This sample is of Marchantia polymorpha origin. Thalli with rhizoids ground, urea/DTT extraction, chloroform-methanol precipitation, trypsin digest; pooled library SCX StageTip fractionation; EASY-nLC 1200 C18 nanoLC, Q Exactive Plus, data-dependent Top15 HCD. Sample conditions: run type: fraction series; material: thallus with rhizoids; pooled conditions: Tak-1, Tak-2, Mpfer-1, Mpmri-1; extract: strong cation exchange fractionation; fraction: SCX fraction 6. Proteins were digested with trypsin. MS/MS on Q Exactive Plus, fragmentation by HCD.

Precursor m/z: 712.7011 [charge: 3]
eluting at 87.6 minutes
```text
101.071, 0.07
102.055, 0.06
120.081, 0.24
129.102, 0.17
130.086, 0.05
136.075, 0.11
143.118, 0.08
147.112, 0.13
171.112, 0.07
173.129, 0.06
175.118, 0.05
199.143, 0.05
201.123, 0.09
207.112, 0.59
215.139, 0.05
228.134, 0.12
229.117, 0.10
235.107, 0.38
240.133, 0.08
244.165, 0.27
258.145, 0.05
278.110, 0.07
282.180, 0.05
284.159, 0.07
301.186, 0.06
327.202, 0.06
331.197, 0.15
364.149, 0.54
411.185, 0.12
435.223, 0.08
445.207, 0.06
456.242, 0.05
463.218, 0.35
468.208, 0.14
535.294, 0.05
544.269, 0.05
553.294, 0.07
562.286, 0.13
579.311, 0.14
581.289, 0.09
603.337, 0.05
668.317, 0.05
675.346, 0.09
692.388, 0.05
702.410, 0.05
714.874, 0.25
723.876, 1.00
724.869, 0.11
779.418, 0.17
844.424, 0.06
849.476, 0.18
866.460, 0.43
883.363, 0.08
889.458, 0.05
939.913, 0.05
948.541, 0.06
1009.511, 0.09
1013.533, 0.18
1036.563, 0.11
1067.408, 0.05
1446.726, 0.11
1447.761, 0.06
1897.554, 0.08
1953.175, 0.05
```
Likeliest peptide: SFEVVQPPTDGISSLTFSPK
Confidence: secure
Competing matches: n/a
PTMs: none
Molecular formula: C97H150N22O32
Monoisotopic mass: 2135.0787 Da
Error: +1.3 ppm
Bonds covered: 14 of 19
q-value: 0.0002
Source protein: Uncharacterized protein (AXG93_374s1170, A0A176WHS5)
Protein positions: 18-37
Taxon: Marchantia polymorpha
Peak identities: 147.112 = y1+; 244.165 = y2+; 331.197 = y3+; 579.311 = y5+; 692.388 = y6+; 779.418 = y7+; 866.460 = y8+; 1036.563 = y10+; 675.346 = y13++; 1446.726 = y14+; 723.876 = y14++; 235.107 = b2+; 364.149 = b3+; 463.218 = b4+; 562.286 = b5+; 129.102 = y1-H2O+; 130.086 = y1-NH3+; 714.874 = y14-H2O++; 445.207 = b4-H2O+; 544.269 = b5-H2O+; 207.112 = a2+; 435.223 = a4+; 143.118 = int(GI-CO); 171.112 = int(GI); 173.129 = int(IS-CO); 199.143 = int(VV); 201.123 = int(IS); 215.139 = int(LT); 228.134 = int(VQ); 229.117 = int(EV); 240.133 = int(GIS-H2O); 258.145 = int(GIS); 327.202 = int(VVQ); 411.185 = int(PPTD); 456.242 = int(EVVQ); 468.208 = int(PPTDG); 581.289 = int(PPTDGI); 101.071 = immonium Q; 102.055 = immonium E; 120.081 = immonium F